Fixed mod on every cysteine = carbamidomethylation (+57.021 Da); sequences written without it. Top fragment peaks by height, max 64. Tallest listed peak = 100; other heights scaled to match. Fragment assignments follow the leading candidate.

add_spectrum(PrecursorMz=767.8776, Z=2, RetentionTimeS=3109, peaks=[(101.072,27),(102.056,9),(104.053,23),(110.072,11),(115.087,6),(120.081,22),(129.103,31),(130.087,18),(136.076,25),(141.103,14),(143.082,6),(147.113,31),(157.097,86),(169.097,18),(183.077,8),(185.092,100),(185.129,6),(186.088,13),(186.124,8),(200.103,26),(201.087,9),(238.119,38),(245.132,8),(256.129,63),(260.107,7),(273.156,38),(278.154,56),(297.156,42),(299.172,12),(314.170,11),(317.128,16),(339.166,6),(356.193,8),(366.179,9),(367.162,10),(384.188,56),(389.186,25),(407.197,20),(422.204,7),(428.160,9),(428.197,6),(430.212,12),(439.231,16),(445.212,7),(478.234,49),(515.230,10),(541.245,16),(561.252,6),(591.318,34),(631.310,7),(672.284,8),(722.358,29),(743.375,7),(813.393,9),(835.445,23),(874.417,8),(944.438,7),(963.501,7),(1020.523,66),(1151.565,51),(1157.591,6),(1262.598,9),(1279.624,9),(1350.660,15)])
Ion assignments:
147.113 → y_1 +K
278.154 → y_2 +M
407.197 → y_3 +E
478.234 → y_4 +A
591.318 → y_5 +L
722.358 → y_6 +M
835.445 → y_7 +L
963.501 → y_8 +Q
1020.523 → y_9 +G
1151.565 → y_10 +M
1279.624 → y_11 +Q
1350.660 → y_12 +A
185.092 → b_2 +SP
256.129 → b_3 +A
384.188 → b_4 +Q
515.230 → b_5 +M
813.393 → b_8 +GQL
944.438 → b_9 +M
129.103 → y_1-H2O
130.087 → y_1-NH3
389.186 → y_3-H2O
1262.598 → y_11-NH3
631.310 → y_11-H2O^2+
238.119 → b_3-H2O
366.179 → b_4-H2O
367.162 → b_4-NH3
157.097 → a_2
356.193 → a_4
141.103 → int. PA-CO
169.097 → int. PA
183.077 → int. AE-H2O
185.129 → int. LA
186.088 → int. GQ
200.103 → int. AQ
201.087 → int. AE
245.132 → int. LM
260.107 → int. QM
297.156 → int. PAQ
299.172 → int. GQL
314.170 → int. LAE
317.128 → int. QMG
428.197 → int. PAQM
430.212 → int. MGQL
445.212 → int. MLAE
101.072 → Q immonium
102.056 → E immonium
104.053 → M immonium
Peptide: SPAQMGQLMLAEMK (99%)
Chemical formula: C64H111N17O20S3 | Precursor error: +3.5 ppm | Matched intensity: 85% | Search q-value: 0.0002 | Observed mass: 1533.741 Da

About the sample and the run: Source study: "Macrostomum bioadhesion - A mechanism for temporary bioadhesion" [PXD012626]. The sample was taken from Macrostomum lignano. The proteins were cleaved with trypsin. Spectra were recorded on Q Exactive using HCD fragmentation.